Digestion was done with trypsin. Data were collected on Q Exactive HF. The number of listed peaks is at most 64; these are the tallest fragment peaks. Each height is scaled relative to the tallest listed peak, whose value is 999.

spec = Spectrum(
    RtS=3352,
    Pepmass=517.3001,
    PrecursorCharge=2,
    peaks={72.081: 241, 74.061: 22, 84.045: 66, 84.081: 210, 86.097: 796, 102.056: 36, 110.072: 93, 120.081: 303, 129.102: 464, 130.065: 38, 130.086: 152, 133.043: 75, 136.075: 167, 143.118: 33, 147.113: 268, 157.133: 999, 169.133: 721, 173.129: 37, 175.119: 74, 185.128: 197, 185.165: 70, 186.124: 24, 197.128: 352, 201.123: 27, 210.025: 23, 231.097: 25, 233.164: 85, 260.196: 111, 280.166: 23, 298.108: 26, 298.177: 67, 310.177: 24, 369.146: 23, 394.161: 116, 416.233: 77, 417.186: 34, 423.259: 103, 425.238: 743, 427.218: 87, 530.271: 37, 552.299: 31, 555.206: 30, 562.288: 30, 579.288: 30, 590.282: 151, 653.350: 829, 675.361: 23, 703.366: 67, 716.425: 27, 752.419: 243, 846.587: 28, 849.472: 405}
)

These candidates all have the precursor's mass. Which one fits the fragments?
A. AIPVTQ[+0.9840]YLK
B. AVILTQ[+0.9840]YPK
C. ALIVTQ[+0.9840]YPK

Candidate A. Matching the b and y ions to the spectrum gives 9 for A, 1 for B and 4 for C.

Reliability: confident, 99%
Interpreted peaks:
72.081 → imm V
74.061 → imm T
84.081 → imm K-17
86.097 → imm L/I
129.102 → y1-18
130.086 → y1-17
136.075 → imm Y
147.113 → y1
157.133 → a2
169.133 → int. PV-28
173.129 → int. VT-28
185.128 → b2
197.128 → int. PV
201.123 → int. VT
231.097 → int. TQ[+0.9840]
260.196 → y2
280.166 → int. PVT-18
298.177 → int. PVT
394.161 → int. TQ[+0.9840]Y
416.233 → y7-18(2+)
423.259 → y3
425.238 → y7(2+)
427.218 → int. PVTQ[+0.9840]
552.299 → y4
590.282 → int. PVTQ[+0.9840]Y
653.350 → y5
703.366 → int. PVTQ[+0.9840]YL
752.419 → y6
849.472 → y7